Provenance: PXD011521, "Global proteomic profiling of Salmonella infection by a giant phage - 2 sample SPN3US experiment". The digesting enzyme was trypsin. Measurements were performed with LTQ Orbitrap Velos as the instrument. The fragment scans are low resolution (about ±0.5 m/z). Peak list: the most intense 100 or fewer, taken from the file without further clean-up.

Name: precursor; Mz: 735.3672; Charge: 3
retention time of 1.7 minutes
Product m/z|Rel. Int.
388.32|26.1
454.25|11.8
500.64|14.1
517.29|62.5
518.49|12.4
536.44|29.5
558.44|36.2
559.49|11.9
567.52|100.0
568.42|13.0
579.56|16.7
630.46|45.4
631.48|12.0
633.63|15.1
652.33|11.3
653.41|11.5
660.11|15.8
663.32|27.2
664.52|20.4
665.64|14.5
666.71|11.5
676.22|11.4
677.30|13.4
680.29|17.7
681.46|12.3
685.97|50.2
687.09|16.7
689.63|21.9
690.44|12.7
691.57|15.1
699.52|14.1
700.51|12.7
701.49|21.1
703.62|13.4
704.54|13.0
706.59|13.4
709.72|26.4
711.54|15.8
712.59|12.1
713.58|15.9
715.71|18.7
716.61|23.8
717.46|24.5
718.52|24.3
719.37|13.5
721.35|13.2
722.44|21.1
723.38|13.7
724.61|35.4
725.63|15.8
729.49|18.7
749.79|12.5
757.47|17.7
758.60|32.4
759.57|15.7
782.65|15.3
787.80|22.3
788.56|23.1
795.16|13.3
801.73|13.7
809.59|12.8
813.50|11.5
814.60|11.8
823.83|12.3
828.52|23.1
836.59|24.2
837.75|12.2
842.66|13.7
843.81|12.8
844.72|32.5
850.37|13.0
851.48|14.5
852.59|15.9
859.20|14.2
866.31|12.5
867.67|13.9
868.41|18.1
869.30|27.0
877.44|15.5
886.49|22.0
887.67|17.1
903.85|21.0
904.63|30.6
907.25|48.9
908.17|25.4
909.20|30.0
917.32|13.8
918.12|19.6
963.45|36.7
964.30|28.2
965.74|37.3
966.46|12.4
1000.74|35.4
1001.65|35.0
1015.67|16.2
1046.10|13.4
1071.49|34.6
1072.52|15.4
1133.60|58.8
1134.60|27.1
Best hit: EQITDGLENAPEAFMGLLAGK
Confidence: 99%
PTMs: none | Chemical formula: C96H154N24O33S | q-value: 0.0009 | Order not shown by the fragments: E1-D5, G6-L7, N9-A10, P11-A13, A19-K21
Matched peaks: 388.32 [y_4] | 558.44 [y_6] | 836.59 [y_8] | 1133.60 [y_11] | 567.52 [y_11²⁺] | 660.11 [y_13²⁺] | 724.61 [y_14²⁺] | 809.59 [y_16²⁺] | 757.47 [b_7] | 886.49 [b_8] | 1071.49 [b_10] | 536.44 [b_10²⁺] | 758.60 [b_14²⁺] | 852.59 [b_16²⁺] | 909.20 [b_17²⁺] | 965.74 [b_18²⁺] | 868.41 [b_8-H2O] | 454.25 [b_4-H2O or y_9²⁺] | 559.49 [y_6 M+1] | 837.75 [y_8 M+1] | 1072.52 [b_10 M+1] | 1134.60 [y_11 M+1]